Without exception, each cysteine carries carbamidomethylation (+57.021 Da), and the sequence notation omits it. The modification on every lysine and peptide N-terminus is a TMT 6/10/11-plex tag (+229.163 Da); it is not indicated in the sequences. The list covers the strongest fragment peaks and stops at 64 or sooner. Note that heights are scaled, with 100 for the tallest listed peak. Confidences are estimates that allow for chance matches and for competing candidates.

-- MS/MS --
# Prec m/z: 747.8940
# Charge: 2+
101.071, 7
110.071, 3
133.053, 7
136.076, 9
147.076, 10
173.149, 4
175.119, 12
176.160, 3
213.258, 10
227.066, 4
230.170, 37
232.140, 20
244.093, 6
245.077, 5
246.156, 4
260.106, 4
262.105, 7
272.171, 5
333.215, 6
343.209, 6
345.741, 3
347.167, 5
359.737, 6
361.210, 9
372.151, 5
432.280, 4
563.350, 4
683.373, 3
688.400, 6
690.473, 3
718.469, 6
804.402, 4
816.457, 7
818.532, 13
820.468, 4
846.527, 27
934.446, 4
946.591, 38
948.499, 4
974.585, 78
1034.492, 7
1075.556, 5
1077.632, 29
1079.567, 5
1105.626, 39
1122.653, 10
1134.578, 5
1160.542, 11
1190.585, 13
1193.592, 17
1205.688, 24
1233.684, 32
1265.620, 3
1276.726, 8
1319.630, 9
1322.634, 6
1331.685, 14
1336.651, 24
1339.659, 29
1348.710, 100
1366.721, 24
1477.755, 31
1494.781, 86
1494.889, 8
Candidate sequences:
  MKQQMQDQ, 99%
Modified residues: only the fixed ones
Chemical formula: C56[13C]8H109N15[15N]2O19S2
Precursor mass error: -0.1 ppm
Explained intensity: 62%
Bond coverage: 7 of 7
Taxon: Homo sapiens
Ion assignments:
- 101.07: immonium Q
- 147.08: y1+
- 230.17: cleaved tag
- 244.09: y2-H2O+
- 245.08: y2-NH3+
- 262.11: y2+
- 333.22: a1+
- 361.21: b1+
- 372.15: y3-H2O+
- 690.47: a2+
- 718.47: b2+
- 818.53: a3+
- 846.53: b3+
- 946.59: a4+
- 974.59: b4+
- 1077.63: a5+
- 1105.63: b5+
- 1134.58: y7+
- 1205.69: a6+
- 1233.68: b6+
- 1331.69: b7-NH3+
- 1348.71: b7+
- 1494.78: prec+

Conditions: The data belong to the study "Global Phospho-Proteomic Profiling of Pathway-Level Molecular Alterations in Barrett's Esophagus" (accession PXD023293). Taxon: Homo sapiens. Recorded for this sample: material: esophageal biopsy; multiplexed: Barrett's esophagus, paired adjacent normal and non-Barrett's control biopsies. Cleavage enzyme: trypsin. The mass spectrometer was Q Exactive HF-X. Fragment peaks have been charge-reduced to 1+ wherever their charge could be determined.